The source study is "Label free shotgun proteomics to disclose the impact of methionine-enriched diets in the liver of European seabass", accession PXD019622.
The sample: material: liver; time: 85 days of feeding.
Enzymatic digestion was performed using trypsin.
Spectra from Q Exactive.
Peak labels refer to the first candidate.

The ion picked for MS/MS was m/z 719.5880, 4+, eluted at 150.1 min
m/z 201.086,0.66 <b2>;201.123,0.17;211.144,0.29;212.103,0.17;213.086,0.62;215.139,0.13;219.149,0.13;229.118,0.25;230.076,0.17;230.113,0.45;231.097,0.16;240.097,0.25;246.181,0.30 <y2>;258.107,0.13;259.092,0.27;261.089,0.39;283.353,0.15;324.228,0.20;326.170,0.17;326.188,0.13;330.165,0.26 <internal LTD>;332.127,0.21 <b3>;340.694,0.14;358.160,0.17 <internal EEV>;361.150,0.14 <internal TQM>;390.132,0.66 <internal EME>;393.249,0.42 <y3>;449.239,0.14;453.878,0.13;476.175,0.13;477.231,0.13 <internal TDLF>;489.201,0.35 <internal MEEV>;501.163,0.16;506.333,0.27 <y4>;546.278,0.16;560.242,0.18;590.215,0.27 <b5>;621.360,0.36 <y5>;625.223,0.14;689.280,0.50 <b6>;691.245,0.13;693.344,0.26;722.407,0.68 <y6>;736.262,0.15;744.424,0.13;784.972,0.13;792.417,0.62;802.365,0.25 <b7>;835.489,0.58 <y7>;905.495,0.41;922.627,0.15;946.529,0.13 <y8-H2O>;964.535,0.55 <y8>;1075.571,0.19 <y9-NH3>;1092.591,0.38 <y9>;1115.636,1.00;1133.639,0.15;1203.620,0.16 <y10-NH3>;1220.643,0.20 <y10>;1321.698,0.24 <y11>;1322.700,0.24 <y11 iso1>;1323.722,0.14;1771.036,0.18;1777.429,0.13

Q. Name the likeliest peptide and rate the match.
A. AEMEEVITQMDNYTQQELTDLFVK
How sure: 99%
Other contenders: none close

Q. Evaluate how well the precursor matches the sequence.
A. From the calculated m/z, 719.5899, an error of -2.6 ppm follows.

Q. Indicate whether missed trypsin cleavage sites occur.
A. No missed sites.

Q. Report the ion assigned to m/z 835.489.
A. That's y7 at m/z 835.489, in other words the last 7 residues (LTDLFVK), charge 1+.

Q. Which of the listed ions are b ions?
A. b2, b3, b5, b6 and b7.